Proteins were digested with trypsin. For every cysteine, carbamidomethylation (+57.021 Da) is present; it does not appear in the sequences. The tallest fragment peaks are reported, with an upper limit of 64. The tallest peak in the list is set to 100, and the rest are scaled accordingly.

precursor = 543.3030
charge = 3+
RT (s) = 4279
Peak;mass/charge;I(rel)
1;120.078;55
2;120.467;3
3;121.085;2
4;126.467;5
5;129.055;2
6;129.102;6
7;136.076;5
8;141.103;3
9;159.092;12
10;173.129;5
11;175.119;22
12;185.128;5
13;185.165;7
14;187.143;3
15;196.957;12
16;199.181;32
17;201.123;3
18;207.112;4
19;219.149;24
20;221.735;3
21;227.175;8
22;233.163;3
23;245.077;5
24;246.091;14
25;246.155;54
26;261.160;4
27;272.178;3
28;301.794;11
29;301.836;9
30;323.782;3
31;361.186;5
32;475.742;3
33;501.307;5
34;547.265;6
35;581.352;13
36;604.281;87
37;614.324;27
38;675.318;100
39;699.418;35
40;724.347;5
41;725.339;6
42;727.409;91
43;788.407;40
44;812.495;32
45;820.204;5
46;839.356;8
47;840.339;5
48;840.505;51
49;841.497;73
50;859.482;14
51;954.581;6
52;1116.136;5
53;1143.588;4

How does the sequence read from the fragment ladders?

The neutral mass calculated from the precursor m/z 543.3030 and charge 3+ is 1626.887 Da.

Reading the y ions from the C-terminus, with water plus a proton (19.018) as the start:
y1 175.119: +156.101 = R
y2 246.155: +71.036 = A
y3 361.186: +115.031 = D
y4 547.265: +186.079 = W
y5 604.281: +57.016 = G
y6 675.318: +71.037 = A
y7 788.407: +113.089 = L/I
From the end of the y ladder to the whole peptide (MH+): 839.49 = a stretch of undetermined residues

Here is the b series, read from the N-terminus and starting from a proton (1.007):
b(n) 614.324: +613.317 = a stretch of undetermined residues
b(n) 727.409: +113.085 = L/I
b(n) 840.505: +113.096 = L/I

These singly charged ions give only part of the sequence: <gap 613.317>LLLAGWDAR. I and L are not distinguished.

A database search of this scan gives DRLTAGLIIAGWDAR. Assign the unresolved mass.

DRLTAG weighs 613.318, for the gap of 613.317.
Whole peptide: calculated 1626.884 Da, measured 1626.887.

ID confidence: very strong, 99%
Fragment annotation: 159.092 -> immonium W | 175.119 -> y1 | 185.128 -> internal IA | 199.181 -> internal LI-CO | 227.175 -> internal LI | 246.155 -> y2 | 361.186 -> y3 | 547.265 -> y4 | 604.281 -> y5 | 614.324 -> b6 | 675.318 -> y6 | 699.418 -> a7 | 727.409 -> b7 | 788.407 -> y7 | 812.495 -> a8 | 840.505 -> b8